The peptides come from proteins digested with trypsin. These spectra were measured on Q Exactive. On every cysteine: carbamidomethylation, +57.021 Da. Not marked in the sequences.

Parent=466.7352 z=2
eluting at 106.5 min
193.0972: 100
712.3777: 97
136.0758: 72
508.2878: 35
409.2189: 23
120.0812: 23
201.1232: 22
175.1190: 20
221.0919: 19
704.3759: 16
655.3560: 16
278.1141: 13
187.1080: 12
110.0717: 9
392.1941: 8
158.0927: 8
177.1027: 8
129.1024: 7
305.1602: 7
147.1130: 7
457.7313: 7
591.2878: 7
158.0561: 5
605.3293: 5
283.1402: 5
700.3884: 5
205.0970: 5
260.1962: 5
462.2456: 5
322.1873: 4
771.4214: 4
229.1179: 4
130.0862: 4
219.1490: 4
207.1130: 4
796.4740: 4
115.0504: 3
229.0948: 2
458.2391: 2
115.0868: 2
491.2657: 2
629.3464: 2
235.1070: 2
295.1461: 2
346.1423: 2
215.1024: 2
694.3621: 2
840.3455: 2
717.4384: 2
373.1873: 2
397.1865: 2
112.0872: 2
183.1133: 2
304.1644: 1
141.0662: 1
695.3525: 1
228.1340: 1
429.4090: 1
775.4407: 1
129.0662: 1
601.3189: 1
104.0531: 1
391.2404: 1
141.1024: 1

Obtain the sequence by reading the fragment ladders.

A neutral mass of 931.456 Da follows from the precursor at m/z 466.7352 with charge 2+.

Series: y; read from: C-terminus; start: water plus a proton (19.018):
y1 175.1190: +156.1012 = R
y2 322.1873: +147.0683 = F
y3 409.2189: +87.0316 = S
y4 508.2878: +99.0689 = V
y5 655.3560: +147.0682 = F
y6 712.3777: +57.0217 = G
Delta (MH+ - last y): 220.09 = a gap (could be G + Y, in either order)

b series, N-terminal end first, starting from the mass of a proton (1.007):
b2 221.0919: +220.0846 = a gap (could be G + Y, in either order)
b3 278.1141: +57.0222 = G

From these steps alone: [220.0846]GFVSFR.

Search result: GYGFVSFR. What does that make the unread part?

The gap of 220.0846 is GY, calculated 220.085.
Whole peptide: calculated 931.455 Da, measured 931.456.

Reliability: 0.99
Fragment assignments:
m/z 193.0972: a2
m/z 712.3777: y6
m/z 136.0758: imm(Y)
m/z 508.2878: y4
m/z 409.2189: y3
m/z 120.0812: imm(F)
m/z 175.1190: y1
m/z 221.0919: b2
m/z 655.3560: y5
m/z 278.1141: b3
m/z 187.1080: int(VS)
m/z 392.1941: y3-NH3
m/z 158.0927: y1-NH3
m/z 177.1027: int(GF-CO)
m/z 305.1602: y2-NH3
m/z 457.7313: precursor-H2O++
m/z 205.0970: int(GF)
m/z 322.1873: y2
m/z 207.1130: int(SF-CO)
m/z 491.2657: y4-NH3
m/z 235.1070: int(SF)
m/z 694.3621: y6-H2O
m/z 112.0872: imm(R-NH3)
m/z 304.1644: int(GFV)
m/z 695.3525: y6-NH3